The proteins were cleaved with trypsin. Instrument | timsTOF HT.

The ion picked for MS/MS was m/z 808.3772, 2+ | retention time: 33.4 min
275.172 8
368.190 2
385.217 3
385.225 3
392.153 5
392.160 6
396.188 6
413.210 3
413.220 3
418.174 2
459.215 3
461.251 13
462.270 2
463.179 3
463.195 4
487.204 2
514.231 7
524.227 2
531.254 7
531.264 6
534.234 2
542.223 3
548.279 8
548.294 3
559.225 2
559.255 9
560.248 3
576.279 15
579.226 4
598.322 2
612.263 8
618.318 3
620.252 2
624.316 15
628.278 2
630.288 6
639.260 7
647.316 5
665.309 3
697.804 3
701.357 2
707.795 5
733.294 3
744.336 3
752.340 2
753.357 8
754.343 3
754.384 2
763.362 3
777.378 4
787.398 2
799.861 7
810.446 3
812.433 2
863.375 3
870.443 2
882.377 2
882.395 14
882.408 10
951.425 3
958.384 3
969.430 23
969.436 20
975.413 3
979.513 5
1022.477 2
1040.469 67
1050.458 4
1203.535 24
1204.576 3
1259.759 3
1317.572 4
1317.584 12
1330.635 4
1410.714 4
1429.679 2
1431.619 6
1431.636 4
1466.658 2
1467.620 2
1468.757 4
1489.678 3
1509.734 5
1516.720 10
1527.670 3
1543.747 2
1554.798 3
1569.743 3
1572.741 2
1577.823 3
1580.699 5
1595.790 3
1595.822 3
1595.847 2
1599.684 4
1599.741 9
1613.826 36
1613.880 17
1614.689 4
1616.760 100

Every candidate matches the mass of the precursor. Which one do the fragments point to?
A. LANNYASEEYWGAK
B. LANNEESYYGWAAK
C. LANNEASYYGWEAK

Choose A, LANNYASEEYWGAK.

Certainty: near certain
Peak identities: 1040.469 [y9], 1203.535 [y10], 969.430 [y8], 624.316 [y5], 576.279 [b5], 882.395 [y7], 461.251 [y4], 559.255 [b5-NH3], 753.357 [y6], 275.172 [y3], 548.279 [a5], 799.861 [precursor-NH3 2+], 1431.619 [y12], 630.288 [b6-NH3], 396.188 [b4-NH3], 707.795 [y12-NH3 2+], 647.316 [b6], 463.195 [int(ANNY)], 1317.572 [y11], 951.425 [y8-H2O], 413.210 [b4], 975.413 [b9-NH3], 385.217 [a4]